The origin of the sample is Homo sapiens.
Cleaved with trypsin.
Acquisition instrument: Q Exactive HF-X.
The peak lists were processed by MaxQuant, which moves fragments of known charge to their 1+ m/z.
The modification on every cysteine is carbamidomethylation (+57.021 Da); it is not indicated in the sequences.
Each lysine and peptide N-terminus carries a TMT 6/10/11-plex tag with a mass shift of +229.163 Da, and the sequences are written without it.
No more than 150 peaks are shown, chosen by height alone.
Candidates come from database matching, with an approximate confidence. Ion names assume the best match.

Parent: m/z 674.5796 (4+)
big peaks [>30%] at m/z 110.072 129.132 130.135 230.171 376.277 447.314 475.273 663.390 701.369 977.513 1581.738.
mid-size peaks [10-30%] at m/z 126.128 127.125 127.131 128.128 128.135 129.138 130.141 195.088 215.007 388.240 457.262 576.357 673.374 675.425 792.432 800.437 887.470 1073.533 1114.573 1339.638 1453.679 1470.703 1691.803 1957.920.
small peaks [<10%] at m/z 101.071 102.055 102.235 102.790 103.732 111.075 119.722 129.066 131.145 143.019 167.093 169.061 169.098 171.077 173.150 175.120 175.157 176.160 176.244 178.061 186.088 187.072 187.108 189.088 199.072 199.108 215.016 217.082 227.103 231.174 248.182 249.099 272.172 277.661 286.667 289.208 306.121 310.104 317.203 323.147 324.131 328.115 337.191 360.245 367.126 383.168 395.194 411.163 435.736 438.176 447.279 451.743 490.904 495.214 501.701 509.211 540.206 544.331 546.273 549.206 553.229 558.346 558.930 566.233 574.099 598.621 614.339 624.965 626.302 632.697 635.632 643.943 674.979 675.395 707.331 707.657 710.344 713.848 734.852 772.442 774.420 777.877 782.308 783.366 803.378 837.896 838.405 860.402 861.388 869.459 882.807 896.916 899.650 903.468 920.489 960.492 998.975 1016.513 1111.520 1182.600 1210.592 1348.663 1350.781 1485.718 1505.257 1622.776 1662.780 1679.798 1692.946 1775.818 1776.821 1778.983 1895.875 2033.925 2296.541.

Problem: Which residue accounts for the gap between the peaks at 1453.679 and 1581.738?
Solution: Difference 128.059, in line with glutamine (Q) (residue mass 128.059).

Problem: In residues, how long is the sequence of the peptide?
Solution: Number of residues: 21.

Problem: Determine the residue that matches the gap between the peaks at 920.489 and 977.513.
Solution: Measured gap 57.024 versus residue mass 57.021: a match to glycine (G).

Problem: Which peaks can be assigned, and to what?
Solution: y1 +K (376.277) | y2 +A (447.314) | y3 +E (576.357) | y4 +S (663.390) | y5 +E (792.432) | y6 +Q (920.489) | y7 +G (977.513) | y8 +H (1114.573) | y11 +ENQ (1485.718) | y12 +H (1622.776) | y13 +G (1679.798) | y15 +SE (1895.875) | b1 +S (317.203) | b2 +A (388.240) | b3 +S (475.273) | b5 +PE (701.369) | b6 +V (800.437) | b7 +S (887.470) | b8 +E (1016.513) | b9 +G (1073.533) | b10 +H (1210.592) | b11 +E (1339.638) | b12 +N (1453.679) | b13 +Q (1581.738) | b15 +HG (1775.818) | y3-18 (558.346) | y5-18 (774.420) | y6-17 (903.468) | y6-18^2+ (451.743) | y7-17 (960.492) | y11-17^2+ (734.852) | y12-17^2+ (803.378) | y13-17 (1662.780) | b3-18 (457.262) | b7-18 (869.459) | a1 (289.208) | a2 (360.245) | a3 (447.279) | a5 (673.374) | a6 (772.442) | a10 (1182.600) | int GH-28 (167.093) | int EG-18 (169.061) | int VS-18 (169.098) | int GQ (186.088) | int EG (187.072) | int VS (187.108) | int SE-28 (189.088) | int GH (195.088) | int SE-18 (199.072) | int PE-28 (199.108) | int SE (217.082) | int PE (227.103) | int EGH-18 (306.121) | int QHG (323.147) | int EGH (324.131) | int SEGH (411.163) | int GHEN (438.176) | int HENQ (509.211) | imm(Q) (101.071) | imm(E) (102.055) | imm(H) (110.072) | cleaved tag (230.171) | reporter (126.128) | reporter (127.125) | reporter (127.131) | reporter (128.128) | reporter (128.135) | reporter (129.132) | reporter (129.138) | reporter (130.135) | reporter (130.141) | reporter (131.145) | imm(H) 13C (111.075) | cleaved tag 13C (231.174) | b15 13C (1776.821)

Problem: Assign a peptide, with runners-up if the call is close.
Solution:
* SASPEVSEGHENQHGQESEAK [99%]

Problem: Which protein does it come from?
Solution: Ribonuclease H1 (RNASEH1, O60930), residues 74 to 94.